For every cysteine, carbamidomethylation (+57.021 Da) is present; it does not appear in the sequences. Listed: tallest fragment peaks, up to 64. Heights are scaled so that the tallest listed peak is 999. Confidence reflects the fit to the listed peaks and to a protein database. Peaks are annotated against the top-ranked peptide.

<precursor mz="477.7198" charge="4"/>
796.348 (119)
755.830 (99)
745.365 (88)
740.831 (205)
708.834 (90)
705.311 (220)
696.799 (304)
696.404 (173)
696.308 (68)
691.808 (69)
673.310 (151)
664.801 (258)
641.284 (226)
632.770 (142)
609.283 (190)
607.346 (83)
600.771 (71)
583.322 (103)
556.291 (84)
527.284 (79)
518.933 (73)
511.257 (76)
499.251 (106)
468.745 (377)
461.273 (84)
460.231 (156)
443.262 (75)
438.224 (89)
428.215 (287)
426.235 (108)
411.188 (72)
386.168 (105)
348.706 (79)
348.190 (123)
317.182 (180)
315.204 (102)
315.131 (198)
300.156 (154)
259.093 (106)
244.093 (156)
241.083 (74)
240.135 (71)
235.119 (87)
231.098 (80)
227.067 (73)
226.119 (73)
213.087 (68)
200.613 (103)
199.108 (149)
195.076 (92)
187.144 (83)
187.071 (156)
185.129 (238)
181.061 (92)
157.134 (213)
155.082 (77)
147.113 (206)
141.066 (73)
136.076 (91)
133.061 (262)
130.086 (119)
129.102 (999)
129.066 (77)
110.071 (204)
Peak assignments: y1 at 147.113; y3 at 348.190; y4 at 461.273; y6 at 745.365; y10++ at 641.284; y11++ at 705.311; y12++ at 740.831; b2 at 185.129; b3 at 300.156; b4 at 428.215; b5 at 499.251; y1-H2O at 129.102; y1-NH3 at 130.086; y4-H2O at 443.262; y10-CH4SO++ at 609.283; y10-NH3++ at 632.770; y11-CH4SO++ at 673.310; y11-H2O++ at 696.308; y11-NH3++ at 696.799; y12-CH4SO++ at 708.834; y13-NH3++ at 796.348; b4-NH3 at 411.188; a2 at 157.134; internal ADQ at 315.131; internal ADQA at 386.168; imm(H) at 110.071; imm(Y) at 136.076
Interpretation: IADQAQYNQMHM[Oxidation]LSNK - 80%; or IADQAQYNQM[Oxidation]HMLSNK - 10%
The fragments leave the site open.
Observed mass: 1906.850 Da

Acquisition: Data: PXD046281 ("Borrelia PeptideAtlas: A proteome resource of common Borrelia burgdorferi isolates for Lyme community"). The sample analysed here came from Borreliella burgdorferi. Recorded for this sample: run type: fraction series; strain: B31-5A4; extract: total proteome, high pH reversed-phase fractionation; fraction: fraction 7.